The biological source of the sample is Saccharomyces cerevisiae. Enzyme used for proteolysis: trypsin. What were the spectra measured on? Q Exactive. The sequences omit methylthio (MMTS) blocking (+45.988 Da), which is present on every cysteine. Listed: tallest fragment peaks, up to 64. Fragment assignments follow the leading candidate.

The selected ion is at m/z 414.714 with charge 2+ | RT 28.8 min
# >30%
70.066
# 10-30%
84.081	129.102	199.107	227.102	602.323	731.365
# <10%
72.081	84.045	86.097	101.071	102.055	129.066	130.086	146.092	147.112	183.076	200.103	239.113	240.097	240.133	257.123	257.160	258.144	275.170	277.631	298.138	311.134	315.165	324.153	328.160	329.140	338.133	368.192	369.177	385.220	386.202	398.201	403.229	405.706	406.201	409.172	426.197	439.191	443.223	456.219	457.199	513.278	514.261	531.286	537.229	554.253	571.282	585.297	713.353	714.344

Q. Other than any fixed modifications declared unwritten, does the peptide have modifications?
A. Yes. Modification list: cyclisation to pyroglutamate on the N-terminus.

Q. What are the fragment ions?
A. 72.081 is immonium V; 84.045 is a1; 84.081 is immonium K-NH3; 101.071 is immonium Q; 129.102 is y1-H2O; 130.086 is y1-NH3; 147.112 is y1; 257.160 is y2-H2O; 258.144 is y2-NH3; 275.170 is y2; 298.138 is b3; 385.220 is y3-H2O; 386.202 is y3-NH3; 398.201 is a4; 403.229 is y3; 405.706 is parent-H2O²⁺; 406.201 is parent-NH3²⁺; 409.172 is b4-NH3; 426.197 is b4; 513.278 is y4-H2O; 514.261 is y4-NH3; 531.286 is y4; 537.229 is b5-NH3; 554.253 is b5

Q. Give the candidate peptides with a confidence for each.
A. (pyro)-QSVQQQK (99%)